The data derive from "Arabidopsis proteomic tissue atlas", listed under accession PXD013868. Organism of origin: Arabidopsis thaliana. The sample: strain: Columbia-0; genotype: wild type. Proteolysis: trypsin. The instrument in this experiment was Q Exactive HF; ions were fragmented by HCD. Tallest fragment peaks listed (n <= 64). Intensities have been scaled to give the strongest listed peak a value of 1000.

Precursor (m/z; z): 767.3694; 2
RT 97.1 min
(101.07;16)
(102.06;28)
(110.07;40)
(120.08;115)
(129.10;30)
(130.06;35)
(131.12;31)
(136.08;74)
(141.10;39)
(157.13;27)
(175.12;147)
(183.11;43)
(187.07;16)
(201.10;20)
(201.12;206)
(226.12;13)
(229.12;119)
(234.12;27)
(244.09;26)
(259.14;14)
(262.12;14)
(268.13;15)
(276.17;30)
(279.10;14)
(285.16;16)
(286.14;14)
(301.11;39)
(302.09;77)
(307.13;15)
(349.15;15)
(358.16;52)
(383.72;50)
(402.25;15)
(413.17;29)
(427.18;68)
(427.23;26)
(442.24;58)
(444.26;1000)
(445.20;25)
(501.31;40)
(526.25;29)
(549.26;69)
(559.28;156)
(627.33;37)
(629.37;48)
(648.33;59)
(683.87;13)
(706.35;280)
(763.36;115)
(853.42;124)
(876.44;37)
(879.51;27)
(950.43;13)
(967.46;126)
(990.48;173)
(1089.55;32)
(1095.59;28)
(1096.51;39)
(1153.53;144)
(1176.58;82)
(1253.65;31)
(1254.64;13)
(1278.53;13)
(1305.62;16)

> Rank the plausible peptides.
DLESVNIDVGWMR, high, 99%

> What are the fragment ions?
175.12 [y1] | 549.26 [y4] | 648.33 [y5] | 763.36 [y6] | 876.44 [y7] | 990.48 [y8] | 1089.55 [y9] | 1176.58 [y10] | 1305.62 [y11] | 229.12 [b2] | 358.16 [b3] | 445.20 [b4] | 427.18 [b4-H2O] | 526.25 [b5-H2O] | 967.46 [b9-H2O] | 201.12 [a2] | 102.06 [imm(E)]

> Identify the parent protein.
Phospholipase-like protein (PEARLI 4) family protein (AXX17_At2g11980, A0A178VYY8), residues 281 to 293 (shared; other genes: 4).

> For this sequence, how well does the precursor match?
Calculated m/z 767.3719 implies an error of -3.3 ppm.

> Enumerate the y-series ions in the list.
y1, y4, y5, y6, y7, y8, y9, y10 and y11.

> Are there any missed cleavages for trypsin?
Missed cleavages: none.